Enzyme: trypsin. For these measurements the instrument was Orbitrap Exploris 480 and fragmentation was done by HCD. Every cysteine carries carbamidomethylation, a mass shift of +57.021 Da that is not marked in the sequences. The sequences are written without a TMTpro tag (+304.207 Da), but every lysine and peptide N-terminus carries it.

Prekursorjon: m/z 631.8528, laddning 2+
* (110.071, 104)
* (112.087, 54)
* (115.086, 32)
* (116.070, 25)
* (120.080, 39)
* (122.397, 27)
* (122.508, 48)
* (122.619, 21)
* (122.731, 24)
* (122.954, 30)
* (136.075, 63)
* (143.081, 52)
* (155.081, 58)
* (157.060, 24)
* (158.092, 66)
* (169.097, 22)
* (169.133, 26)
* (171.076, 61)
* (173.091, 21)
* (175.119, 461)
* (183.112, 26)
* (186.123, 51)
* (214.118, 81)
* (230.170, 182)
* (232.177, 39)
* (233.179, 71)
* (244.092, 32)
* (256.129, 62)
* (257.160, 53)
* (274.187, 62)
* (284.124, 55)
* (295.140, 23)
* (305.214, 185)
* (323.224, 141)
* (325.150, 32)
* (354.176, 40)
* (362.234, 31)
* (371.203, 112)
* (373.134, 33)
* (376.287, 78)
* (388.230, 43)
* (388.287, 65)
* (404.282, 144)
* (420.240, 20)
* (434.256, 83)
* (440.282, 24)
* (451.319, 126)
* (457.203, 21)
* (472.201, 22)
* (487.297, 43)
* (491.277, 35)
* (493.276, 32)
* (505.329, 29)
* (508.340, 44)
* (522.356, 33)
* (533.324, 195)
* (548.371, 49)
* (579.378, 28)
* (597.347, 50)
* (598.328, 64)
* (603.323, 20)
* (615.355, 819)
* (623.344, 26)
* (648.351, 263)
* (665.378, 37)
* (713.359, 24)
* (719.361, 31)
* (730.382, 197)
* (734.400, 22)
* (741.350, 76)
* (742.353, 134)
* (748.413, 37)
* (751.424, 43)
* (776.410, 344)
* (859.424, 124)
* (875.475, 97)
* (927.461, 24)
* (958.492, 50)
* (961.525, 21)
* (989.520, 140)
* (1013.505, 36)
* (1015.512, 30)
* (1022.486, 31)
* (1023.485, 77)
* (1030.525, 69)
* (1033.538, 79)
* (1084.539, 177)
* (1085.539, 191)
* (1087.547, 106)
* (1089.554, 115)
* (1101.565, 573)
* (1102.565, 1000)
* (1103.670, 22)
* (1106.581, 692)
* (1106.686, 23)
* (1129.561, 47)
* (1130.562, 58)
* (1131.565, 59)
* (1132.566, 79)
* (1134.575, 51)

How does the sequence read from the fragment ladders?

The uncharged mass of the precursor at m/z 631.8528 (2+) is 1261.691 Da.

y series from the C-terminal end, starting value H2O + H+ (19.018):
y1 175.119: +156.101 = R
y2 274.187: +99.068 = V
y3 388.230: +114.043 = N
y4 487.297: +99.067 = V
y5 615.355: +128.058 = Q
y6 730.382: +115.027 = D
y7 859.424: +129.042 = E
Subtract the last y ion from the whole peptide (MH+): 403.27 = V with the terminal +304.21

From the N-terminus, the b series, with one proton (1.007) as its origin:
b1 404.282: +403.275 = V with the terminal +304.21
b2 533.324: +129.042 = E
b3 648.351: +115.027 = D
b4 776.410: +128.059 = Q
b5 875.475: +99.065 = V
b6 989.520: +114.045 = N
From the final b ion to the whole peptide (MH+ minus water): 255.17 = perhaps R + V (order unknown)

The peptide that matches is VEDQVNVR, with a calculated mass of 1261.695 Da.

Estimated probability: 99%
Fragment ions:
  615.355 y5
  175.119 y1
  776.410 b4
  648.351 b3
  730.382 y6
  533.324 b2
  305.214 whole tag
  404.282 b1
  989.520 b6
  859.424 y7
  371.203 y3-NH3
  875.475 b5
  376.287 a1
  158.092 y1-NH3
  598.328 y5-NH3
  274.187 y2
  112.087 imm R-NH3
  257.160 y2-NH3
  388.230 y3
  487.297 y4
  748.413 a4
  373.134 EDQ internal
  505.329 a2
  623.344 precursor-NH3^2
  713.359 y6-NH3
  472.201 EDQV internal
  961.525 a6
  457.203 DQVN internal